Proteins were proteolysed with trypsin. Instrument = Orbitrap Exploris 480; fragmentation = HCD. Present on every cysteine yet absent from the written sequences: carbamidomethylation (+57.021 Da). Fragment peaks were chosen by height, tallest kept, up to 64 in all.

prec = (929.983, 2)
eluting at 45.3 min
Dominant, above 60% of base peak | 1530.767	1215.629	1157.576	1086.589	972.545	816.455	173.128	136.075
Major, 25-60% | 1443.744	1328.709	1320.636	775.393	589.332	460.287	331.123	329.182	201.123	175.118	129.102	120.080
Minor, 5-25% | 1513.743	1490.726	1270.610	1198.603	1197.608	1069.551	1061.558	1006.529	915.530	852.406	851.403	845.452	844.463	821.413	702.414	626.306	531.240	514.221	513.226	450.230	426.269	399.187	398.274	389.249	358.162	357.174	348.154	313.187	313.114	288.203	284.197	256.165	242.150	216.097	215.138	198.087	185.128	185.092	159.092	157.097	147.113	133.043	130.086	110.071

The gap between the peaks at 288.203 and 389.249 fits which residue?
The gap is 101.046, which matches threonine (T), residue mass 101.048.

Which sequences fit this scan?
SLQSDLENGVNLEATIR
Assignment confidence: 99%

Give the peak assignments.
int GV-CO 129.102; int GV 157.097; a2 173.128; y1 175.118; int QS-H2O 198.087; b2 201.123; int TI 215.138; int QS 216.097; int LQ 242.150; y2 288.203; int QSD-H2O 313.114; b3 329.182; int QSD 331.123; int LEN 357.174; int DLE 358.162; y3 389.249; b4-NH3 399.187; y4 460.287; b5-H2O 513.226; b5 531.240; y5 589.332; b6-H2O 626.306; y6 702.414; y7 816.455; y15-NH3²⁺ 821.413; y8 915.530; y9 972.545; y10-NH3 1069.551; y10 1086.589; y11-H2O 1197.608; y11-NH3 1198.603; y11 1215.629; b12 1270.610; y12 1328.709; y13 1443.744; y14-NH3 1513.743; y14 1530.767

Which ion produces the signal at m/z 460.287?
m/z 460.287 represents y4, namely the last 4 residues (ATIR), charge 1+.

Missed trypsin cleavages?
The peptide contains none.